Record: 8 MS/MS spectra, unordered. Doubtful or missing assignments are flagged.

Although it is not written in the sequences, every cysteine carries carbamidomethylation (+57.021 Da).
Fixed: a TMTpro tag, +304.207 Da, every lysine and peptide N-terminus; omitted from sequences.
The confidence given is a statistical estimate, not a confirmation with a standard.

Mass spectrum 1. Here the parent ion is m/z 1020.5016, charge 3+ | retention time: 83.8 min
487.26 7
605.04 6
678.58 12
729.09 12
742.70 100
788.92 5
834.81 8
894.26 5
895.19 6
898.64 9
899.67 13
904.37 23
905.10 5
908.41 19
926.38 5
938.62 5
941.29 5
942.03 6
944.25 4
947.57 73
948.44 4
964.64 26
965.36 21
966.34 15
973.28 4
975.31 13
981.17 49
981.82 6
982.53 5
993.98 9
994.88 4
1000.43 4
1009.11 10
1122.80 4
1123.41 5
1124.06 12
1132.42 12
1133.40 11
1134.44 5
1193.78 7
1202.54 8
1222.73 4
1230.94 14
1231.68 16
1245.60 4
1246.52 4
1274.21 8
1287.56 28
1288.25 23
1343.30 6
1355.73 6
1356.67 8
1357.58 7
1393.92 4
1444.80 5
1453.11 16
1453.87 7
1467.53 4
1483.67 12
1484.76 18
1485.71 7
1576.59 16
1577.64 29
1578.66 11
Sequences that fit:
  FRCPETLFQPSFIGMESAGIHETT	near certain
Calculated monoisotopic mass: 3058.4853 Da | Explained intensity: 52% | Neutral mass: 3058.483 Da | Peptide ends: one end was not made by the enzyme
Fragment ions:
487.26 7 y4
605.04 6 ?
678.58 12 b8 2+
729.09 12 ?
742.70 100 b9 2+
788.92 5 y15 2+
834.81 8 b11 2+
894.26 5 ?
895.19 6 ?
898.64 9 ?
899.67 13 ?
904.37 23 b21 3+
905.10 5 ?
908.41 19 b12 2+
926.38 5 ?
938.62 5 ?
941.29 5 ?
942.03 6 ?
944.25 4 y9
947.57 73 b22 3+
948.44 4 ?
964.64 26 b13 2+
965.36 21 ?
966.34 15 ?
973.28 4 ?
975.31 13 ?
981.17 49 b23 3+
981.82 6 ?
982.53 5 ?
993.98 9 ?
994.88 4 ?
1000.43 4 ?
1009.11 10 ?
1122.80 4 ?
1123.41 5 ?
1124.06 12 ?
1132.42 12 y11
1133.40 11 y11 isotope
1134.44 5 ?
1193.78 7 ?
1202.54 8 ?
1222.73 4 ?
1230.94 14 b19 2+
1231.68 16 ?
1245.60 4 y12
1246.52 4 ?
1274.21 8 ?
1287.56 28 b20 2+
1288.25 23 ?
1343.30 6 ?
1355.73 6 ?
1356.67 8 ?
1357.58 7 ?
1393.92 4 ?
1444.80 5 ?
1453.11 16 ?
1453.87 7 ?
1467.53 4 ?
1483.67 12 b9
1484.76 18 ?
1485.71 7 ?
1576.59 16 y15
1577.64 29 ?
1578.66 11 ?

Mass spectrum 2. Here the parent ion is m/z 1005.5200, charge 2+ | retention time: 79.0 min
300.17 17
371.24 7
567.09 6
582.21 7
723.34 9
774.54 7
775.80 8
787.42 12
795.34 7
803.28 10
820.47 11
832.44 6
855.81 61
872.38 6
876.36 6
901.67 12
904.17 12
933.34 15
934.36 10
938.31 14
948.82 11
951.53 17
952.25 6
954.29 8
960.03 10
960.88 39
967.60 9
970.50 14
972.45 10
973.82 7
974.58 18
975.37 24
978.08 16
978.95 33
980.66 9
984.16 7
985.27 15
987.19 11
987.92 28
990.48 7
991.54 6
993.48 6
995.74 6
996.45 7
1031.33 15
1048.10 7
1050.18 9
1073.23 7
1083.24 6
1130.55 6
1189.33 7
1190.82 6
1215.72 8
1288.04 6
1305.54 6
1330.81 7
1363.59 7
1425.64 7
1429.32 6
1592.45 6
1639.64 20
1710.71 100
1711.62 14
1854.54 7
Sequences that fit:
  IISNASCTTNCLAPLA	likely
Neutral mass: 2009.025 Da
Fragment ions:
300.17 17 y3
371.24 7 y4
567.09 6 ?
582.21 7 ?
723.34 9 ?
774.54 7 ?
775.80 8 ?
787.42 12 ?
795.34 7 ?
803.28 10 b5
820.47 11 ?
832.44 6 ?
855.81 61 ?
872.38 6 b6-H2O
876.36 6 ?
901.67 12 ?
904.17 12 ?
933.34 15 ?
934.36 10 ?
938.31 14 ?
948.82 11 ?
951.53 17 ?
952.25 6 ?
954.29 8 ?
960.03 10 ?
960.88 39 ?
967.60 9 ?
970.50 14 ?
972.45 10 ?
973.82 7 ?
974.58 18 ?
975.37 24 ?
978.08 16 ?
978.95 33 ?
980.66 9 ?
984.16 7 ?
985.27 15 ?
987.19 11 ?
987.92 28 ?
990.48 7 ?
991.54 6 ?
993.48 6 ?
995.74 6 ?
996.45 7 p-H2O 2+
1031.33 15 ?
1048.10 7 ?
1050.18 9 ?
1073.23 7 ?
1083.24 6 ?
1130.55 6 ?
1189.33 7 y11-H2O
1190.82 6 ?
1215.72 8 ?
1288.04 6 ?
1305.54 6 ?
1330.81 7 ?
1363.59 7 ?
1425.64 7 ?
1429.32 6 ?
1592.45 6 ?
1639.64 20 b12
1710.71 100 b13
1711.62 14 b13 isotope
1854.54 7 ?

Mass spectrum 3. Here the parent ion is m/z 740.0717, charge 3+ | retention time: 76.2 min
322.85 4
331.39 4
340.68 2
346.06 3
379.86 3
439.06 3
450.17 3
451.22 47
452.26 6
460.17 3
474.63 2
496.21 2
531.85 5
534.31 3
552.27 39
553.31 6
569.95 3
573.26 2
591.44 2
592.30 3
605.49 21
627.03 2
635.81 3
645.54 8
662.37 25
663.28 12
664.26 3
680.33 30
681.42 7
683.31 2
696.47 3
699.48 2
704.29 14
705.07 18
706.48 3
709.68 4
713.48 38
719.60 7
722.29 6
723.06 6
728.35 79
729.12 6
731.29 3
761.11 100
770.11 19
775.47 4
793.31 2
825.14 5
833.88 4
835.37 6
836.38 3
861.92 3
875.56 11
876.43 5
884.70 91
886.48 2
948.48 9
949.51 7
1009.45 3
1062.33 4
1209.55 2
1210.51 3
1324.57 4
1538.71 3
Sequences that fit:
  CQLEINFN[Deamidated]TLQTK	very likely
Calculated monoisotopic mass: 2217.1961 Da | Explained intensity: 70% | Neutral mass: 2217.193 Da
Fragment ions:
322.85 4 ?
331.39 4 ?
340.68 2 y3 2+
346.06 3 ?
379.86 3 ?
439.06 3 ?
450.17 3 ?
451.22 47 y1
452.26 6 y1 isotope
460.17 3 ?
474.63 2 ?
496.21 2 ?
531.85 5 b6 2+
534.31 3 y2-H2O
552.27 39 y2
553.31 6 y2 isotope
569.95 3 ?
573.26 2 ?
591.44 2 ?
592.30 3 ?
605.49 21 b7 2+
627.03 2 ?
635.81 3 y8 2+
645.54 8 ?
662.37 25 y3-H2O
663.28 12 ?
664.26 3 ?
680.33 30 y3
681.42 7 y3 isotope
683.31 2 y9-H2O 2+
696.47 3 ?
699.48 2 ?
704.29 14 b9-H2O 2+
705.07 18 ?
706.48 3 ?
709.68 4 ?
713.48 38 b9 2+
719.60 7 ?
722.29 6 ?
723.06 6 ?
728.35 79 ?
729.12 6 ?
731.29 3 ?
761.11 100 b10-H2O 2+
770.11 19 b10 2+
775.47 4 y4-H2O
793.31 2 ?
825.14 5 ?
833.88 4 b11 2+
835.37 6 b4
836.38 3 b4 isotope
861.92 3 ?
875.56 11 b12-H2O 2+
876.43 5 ?
884.70 91 b12 2+
886.48 2 ?
948.48 9 b5
949.51 7 b5 isotope
1009.45 3 y6
1062.33 4 b6
1209.55 2 b7
1210.51 3 ?
1324.57 4 b8
1538.71 3 b10

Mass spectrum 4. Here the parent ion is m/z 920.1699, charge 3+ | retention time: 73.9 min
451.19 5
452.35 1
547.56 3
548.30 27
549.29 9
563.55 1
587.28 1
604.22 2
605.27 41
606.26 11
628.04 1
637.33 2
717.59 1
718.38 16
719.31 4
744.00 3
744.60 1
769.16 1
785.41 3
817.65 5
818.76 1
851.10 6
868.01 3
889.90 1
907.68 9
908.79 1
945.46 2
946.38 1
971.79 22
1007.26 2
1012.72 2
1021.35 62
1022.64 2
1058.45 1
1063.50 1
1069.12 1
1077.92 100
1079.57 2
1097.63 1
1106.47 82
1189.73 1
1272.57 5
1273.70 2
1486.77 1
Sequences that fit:
  VHVSEEGTEPEAMLQVLGPK	very likely
Calculated monoisotopic mass: 2757.4868 Da | Explained intensity: 93% | Neutral mass: 2757.488 Da
Fragment ions:
451.19 5 y1
452.35 1 y1 isotope
547.56 3 ?
548.30 27 y2
549.29 9 y2 isotope
563.55 1 ?
587.28 1 ?
604.22 2 ?
605.27 41 y3
606.26 11 y3 isotope
628.04 1 ?
637.33 2 ?
717.59 1 ?
718.38 16 y4
719.31 4 y4 isotope
744.00 3 y11 2+
744.60 1 ?
769.16 1 ?
785.41 3 b12 2+
817.65 5 y5
818.76 1 y5 isotope
851.10 6 b13 2+
868.01 3 ?
889.90 1 ?
907.68 9 b14 2+
908.79 1 ?
945.46 2 y6
946.38 1 y6 isotope
971.79 22 b15 2+
1007.26 2 ?
1012.72 2 ?
1021.35 62 b16 2+
1022.64 2 ?
1058.45 1 ?
1063.50 1 ?
1069.12 1 ?
1077.92 100 b17 2+
1079.57 2 ?
1097.63 1 ?
1106.47 82 b18 2+
1189.73 1 ?
1272.57 5 b9
1273.70 2 b9 isotope
1486.77 1 y11

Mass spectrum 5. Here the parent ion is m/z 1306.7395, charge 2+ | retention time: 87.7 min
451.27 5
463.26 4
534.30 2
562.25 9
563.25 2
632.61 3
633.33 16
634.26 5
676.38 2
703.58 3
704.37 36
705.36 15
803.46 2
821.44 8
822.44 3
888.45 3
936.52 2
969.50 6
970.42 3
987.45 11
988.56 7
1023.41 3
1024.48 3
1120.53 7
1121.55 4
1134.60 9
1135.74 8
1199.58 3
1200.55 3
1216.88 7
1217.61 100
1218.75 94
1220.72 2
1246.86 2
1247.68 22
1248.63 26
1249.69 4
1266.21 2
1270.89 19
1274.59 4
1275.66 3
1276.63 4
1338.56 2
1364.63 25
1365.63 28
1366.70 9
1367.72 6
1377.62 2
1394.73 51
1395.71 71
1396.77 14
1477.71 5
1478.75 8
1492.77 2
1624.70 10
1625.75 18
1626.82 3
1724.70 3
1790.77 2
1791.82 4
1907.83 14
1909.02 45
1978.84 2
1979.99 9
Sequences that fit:
  GTVAAPSVFIFPPSDEQLK selected as M+1	near certain
Calculated monoisotopic mass: 2610.4554 Da | Explained intensity: 62% | Neutral mass: 2611.464 Da (M+1 peak)
Fragment ions:
451.27 5 y1
463.26 4 b2
534.30 2 a3
562.25 9 b3
563.25 2 b3 isotope
632.61 3 ?
633.33 16 b4
634.26 5 b4 isotope
676.38 2 a5
703.58 3 ?
704.37 36 b5
705.36 15 b5 isotope
803.46 2 y4-H2O
821.44 8 y4
822.44 3 y4 isotope
888.45 3 b7
936.52 2 y5
969.50 6 b8-H2O
970.42 3 b8-H2O isotope
987.45 11 b8
988.56 7 b8 isotope
1023.41 3 y6
1024.48 3 ?
1120.53 7 y7
1121.55 4 y7 isotope
1134.60 9 b9
1135.74 8 b9 isotope
1199.58 3 y8-H2O
1200.55 3 ?
1216.88 7 ?
1217.61 100 y8
1218.75 94 y8 isotope
1220.72 2 ?
1246.86 2 ?
1247.68 22 b10
1248.63 26 ?
1249.69 4 ?
1266.21 2 ?
1270.89 19 ?
1274.59 4 ?
1275.66 3 ?
1276.63 4 ?
1338.56 2 ?
1364.63 25 y9
1365.63 28 ?
1366.70 9 ?
1367.72 6 ?
1377.62 2 ?
1394.73 51 b11
1395.71 71 ?
1396.77 14 ?
1477.71 5 y10
1478.75 8 ?
1492.77 2 ?
1624.70 10 y11
1625.75 18 ?
1626.82 3 ?
1724.70 3 ?
1790.77 2 b15
1791.82 4 ?
1907.83 14 y14
1909.02 45 ?
1978.84 2 ?
1979.99 9 ?

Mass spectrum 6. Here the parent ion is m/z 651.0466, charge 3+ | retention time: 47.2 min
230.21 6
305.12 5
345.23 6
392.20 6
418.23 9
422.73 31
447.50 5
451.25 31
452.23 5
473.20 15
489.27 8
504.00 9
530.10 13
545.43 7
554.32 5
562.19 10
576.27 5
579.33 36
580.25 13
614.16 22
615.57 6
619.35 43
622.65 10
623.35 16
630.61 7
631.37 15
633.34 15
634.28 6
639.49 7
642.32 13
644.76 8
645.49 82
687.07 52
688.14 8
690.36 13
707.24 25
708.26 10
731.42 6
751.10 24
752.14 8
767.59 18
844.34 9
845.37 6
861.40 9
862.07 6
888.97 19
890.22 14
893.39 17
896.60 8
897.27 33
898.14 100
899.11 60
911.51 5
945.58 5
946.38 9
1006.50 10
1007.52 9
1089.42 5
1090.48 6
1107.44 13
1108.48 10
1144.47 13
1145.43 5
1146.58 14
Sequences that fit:
  LASGPYLTHQQK	near certain
Calculated monoisotopic mass: 1950.1184 Da | Explained intensity: 44% | Neutral mass: 1950.118 Da | Peptide ends: one end was not made by the enzyme
Fragment ions:
230.21 6 ?
305.12 5 ?
345.23 6 ?
392.20 6 ?
418.23 9 b1
422.73 31 y4 2+
447.50 5 ?
451.25 31 y1
452.23 5 y1 isotope
473.20 15 y5 2+
489.27 8 b2
504.00 9 b7 2+
530.10 13 y6 2+
545.43 7 b8-H2O 2+
554.32 5 b8 2+
562.19 10 y2-NH3
576.27 5 b3
579.33 36 y2
580.25 13 y2 isotope
614.16 22 ?
615.57 6 ?
619.35 43 ?
622.65 10 ?
623.35 16 b9 2+
630.61 7 ?
631.37 15 ?
633.34 15 b4
634.28 6 b4 isotope
639.49 7 ?
642.32 13 ?
644.76 8 ?
645.49 82 ?
687.07 52 b10 2+
688.14 8 ?
690.36 13 y3-NH3
707.24 25 y3
708.26 10 y3 isotope
731.42 6 ?
751.10 24 b11 2+
752.14 8 ?
767.59 18 y11 2+
844.34 9 y4
845.37 6 y4 isotope
861.40 9 ?
862.07 6 ?
888.97 19 ?
890.22 14 ?
893.39 17 b6
896.60 8 ?
897.27 33 ?
898.14 100 ?
899.11 60 ?
911.51 5 ?
945.58 5 y5
946.38 9 ?
1006.50 10 b7
1007.52 9 ?
1089.42 5 ?
1090.48 6 ?
1107.44 13 b8
1108.48 10 b8 isotope
1144.47 13 ?
1145.43 5 ?
1146.58 14 ?

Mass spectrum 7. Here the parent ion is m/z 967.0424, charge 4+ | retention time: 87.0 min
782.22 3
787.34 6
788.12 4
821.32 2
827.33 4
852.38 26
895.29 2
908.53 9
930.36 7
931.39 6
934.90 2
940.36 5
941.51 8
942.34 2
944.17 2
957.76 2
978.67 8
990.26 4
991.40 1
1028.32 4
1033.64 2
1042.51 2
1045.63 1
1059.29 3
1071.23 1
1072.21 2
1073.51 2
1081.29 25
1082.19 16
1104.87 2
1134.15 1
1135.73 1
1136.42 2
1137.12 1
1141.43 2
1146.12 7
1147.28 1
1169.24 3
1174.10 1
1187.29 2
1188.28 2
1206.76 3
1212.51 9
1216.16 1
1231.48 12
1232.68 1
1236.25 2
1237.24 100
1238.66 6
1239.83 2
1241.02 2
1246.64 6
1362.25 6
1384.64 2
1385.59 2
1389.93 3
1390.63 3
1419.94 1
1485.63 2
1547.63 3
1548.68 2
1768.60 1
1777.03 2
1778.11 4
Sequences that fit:
  CSTELFVKEPPVLITRPLEDQLVMVGQR selected as M+2	near certain
Calculated monoisotopic mass: 3862.1346 Da | Explained intensity: 25% | Neutral mass: 3864.140 Da (M+2 peak)
Fragment ions:
782.22 3 b4
787.34 6 ?
788.12 4 ?
821.32 2 ?
827.33 4 ?
852.38 26 b9 2+
895.29 2 b5
908.53 9 y21 3+
930.36 7 y8
931.39 6 ?
934.90 2 ?
940.36 5 ?
941.51 8 ?
942.34 2 ?
944.17 2 ?
957.76 2 ?
978.67 8 ?
990.26 4 ?
991.40 1 ?
1028.32 4 ?
1033.64 2 ?
1042.51 2 b6
1045.63 1 ?
1059.29 3 ?
1071.23 1 ?
1072.21 2 ?
1073.51 2 ?
1081.29 25 y19 2+
1082.19 16 ?
1104.87 2 ?
1134.15 1 ?
1135.73 1 ?
1136.42 2 ?
1137.12 1 ?
1141.43 2 ?
1146.12 7 ?
1147.28 1 ?
1169.24 3 ?
1174.10 1 ?
1187.29 2 ?
1188.28 2 ?
1206.76 3 ?
1212.51 9 ?
1216.16 1 ?
1231.48 12 b16-H2O 2+
1232.68 1 ?
1236.25 2 ?
1237.24 100 ?
1238.66 6 ?
1239.83 2 ?
1241.02 2 ?
1246.64 6 ?
1362.25 6 ?
1384.64 2 y12
1385.59 2 y12 isotope
1389.93 3 ?
1390.63 3 ?
1419.94 1 ?
1485.63 2 ?
1547.63 3 ?
1548.68 2 ?
1768.60 1 ?
1777.03 2 ?
1778.11 4 ?

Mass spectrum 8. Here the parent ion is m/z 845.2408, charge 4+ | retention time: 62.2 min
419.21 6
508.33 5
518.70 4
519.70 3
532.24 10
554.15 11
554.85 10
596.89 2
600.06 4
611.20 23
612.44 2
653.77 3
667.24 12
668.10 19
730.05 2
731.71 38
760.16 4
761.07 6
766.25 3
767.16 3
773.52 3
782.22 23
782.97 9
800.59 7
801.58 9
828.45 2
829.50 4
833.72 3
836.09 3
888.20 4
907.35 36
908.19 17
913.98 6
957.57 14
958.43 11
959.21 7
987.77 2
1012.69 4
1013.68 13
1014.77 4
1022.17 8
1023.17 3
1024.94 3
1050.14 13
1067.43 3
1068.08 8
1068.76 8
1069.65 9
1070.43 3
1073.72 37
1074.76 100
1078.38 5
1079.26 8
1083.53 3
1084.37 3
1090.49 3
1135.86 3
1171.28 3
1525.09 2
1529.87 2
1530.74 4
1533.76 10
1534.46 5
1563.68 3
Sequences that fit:
  LKGEALLQTPDCEIKEEGK selected as M+3	near certain
Calculated monoisotopic mass: 3373.9273 Da | Explained intensity: 28% | Neutral mass: 3376.934 Da (M+3 peak)
Fragment ions:
419.21 6 ?
508.33 5 y2
518.70 4 ?
519.70 3 ?
532.24 10 ?
554.15 11 ?
554.85 10 b5 2+
596.89 2 ?
600.06 4 y5 2+
611.20 23 b6 2+
612.44 2 ?
653.77 3 ?
667.24 12 b7 2+
668.10 19 ?
730.05 2 ?
731.71 38 b8 2+
760.16 4 ?
761.07 6 ?
766.25 3 ?
767.16 3 ?
773.52 3 ?
782.22 23 b9 2+
782.97 9 ?
800.59 7 ?
801.58 9 ?
828.45 2 ?
829.50 4 ?
833.72 3 ?
836.09 3 ?
888.20 4 b11 2+
907.35 36 y10 2+
908.19 17 ?
913.98 6 ?
957.57 14 y11 2+
958.43 11 ?
959.21 7 ?
987.77 2 ?
1012.69 4 ?
1013.68 13 ?
1014.77 4 ?
1022.17 8 ?
1023.17 3 ?
1024.94 3 ?
1050.14 13 ?
1067.43 3 ?
1068.08 8 ?
1068.76 8 ?
1069.65 9 ?
1070.43 3 ?
1073.72 37 ?
1074.76 100 ?
1078.38 5 ?
1079.26 8 ?
1083.53 3 ?
1084.37 3 ?
1090.49 3 ?
1135.86 3 ?
1171.28 3 ?
1525.09 2 ?
1529.87 2 ?
1530.74 4 ?
1533.76 10 ?
1534.46 5 ?
1563.68 3 ?

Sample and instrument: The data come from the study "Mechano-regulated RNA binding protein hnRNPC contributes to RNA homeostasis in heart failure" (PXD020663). The biological source of the sample is Homo sapiens. FASP tryptic digestion, TMTpro 16-plex or TMT 10-plex labelling, basic reversed-phase prefractionation into 10 concatenated fractions, nanoLC on C18 Orbitrap Fusion Lumos, data-dependent SPS-MS3 reporter quantitation. Enzymatic digestion was performed using trypsin. Instrument: Orbitrap Fusion Lumos; fragmentation: CID. Fragments were measured at unit resolution, so match them within 0.5 m/z.